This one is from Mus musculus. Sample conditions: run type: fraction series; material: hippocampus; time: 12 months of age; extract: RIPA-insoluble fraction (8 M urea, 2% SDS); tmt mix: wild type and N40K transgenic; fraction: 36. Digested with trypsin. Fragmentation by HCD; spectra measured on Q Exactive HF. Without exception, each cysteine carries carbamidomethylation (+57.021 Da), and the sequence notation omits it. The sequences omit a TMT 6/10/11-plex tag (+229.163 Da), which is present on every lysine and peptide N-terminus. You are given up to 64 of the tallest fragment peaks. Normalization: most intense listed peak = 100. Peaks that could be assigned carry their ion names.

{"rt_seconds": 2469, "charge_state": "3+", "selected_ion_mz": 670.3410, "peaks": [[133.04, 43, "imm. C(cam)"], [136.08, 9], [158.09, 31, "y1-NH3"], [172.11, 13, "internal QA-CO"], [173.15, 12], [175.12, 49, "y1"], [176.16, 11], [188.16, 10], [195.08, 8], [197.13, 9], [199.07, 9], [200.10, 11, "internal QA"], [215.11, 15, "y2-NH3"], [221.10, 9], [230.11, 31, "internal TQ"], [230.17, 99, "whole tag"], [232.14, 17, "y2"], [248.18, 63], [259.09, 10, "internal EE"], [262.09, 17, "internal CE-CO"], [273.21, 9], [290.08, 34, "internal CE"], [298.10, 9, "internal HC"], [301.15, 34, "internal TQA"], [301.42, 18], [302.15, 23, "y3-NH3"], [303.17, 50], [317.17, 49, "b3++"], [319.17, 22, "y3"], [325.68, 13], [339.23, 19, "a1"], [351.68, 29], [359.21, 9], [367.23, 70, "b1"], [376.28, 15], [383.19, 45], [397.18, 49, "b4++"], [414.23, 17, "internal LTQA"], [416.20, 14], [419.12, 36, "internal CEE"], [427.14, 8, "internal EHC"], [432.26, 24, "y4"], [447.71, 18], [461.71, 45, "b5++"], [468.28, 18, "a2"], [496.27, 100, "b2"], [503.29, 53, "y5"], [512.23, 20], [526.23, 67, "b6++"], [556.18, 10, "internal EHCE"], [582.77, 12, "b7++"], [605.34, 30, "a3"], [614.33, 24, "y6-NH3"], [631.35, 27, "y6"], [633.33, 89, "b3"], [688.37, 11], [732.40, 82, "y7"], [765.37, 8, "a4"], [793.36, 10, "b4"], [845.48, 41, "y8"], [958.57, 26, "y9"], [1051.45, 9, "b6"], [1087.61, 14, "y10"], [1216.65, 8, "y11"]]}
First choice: HEHCEELLTQALSGR
Confidence in the match: 99%
Chemical formula: C81[13C]4H138N25[15N]O28S
Intensity explained: 78%
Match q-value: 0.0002
Protein match: Arf-GAP with SH3 domain, ANK repeat and PH domain-containing protein 2 (Asap2, Q7SIG6)
Measured neutral mass: 2008.001 Da
Order taken from the database: none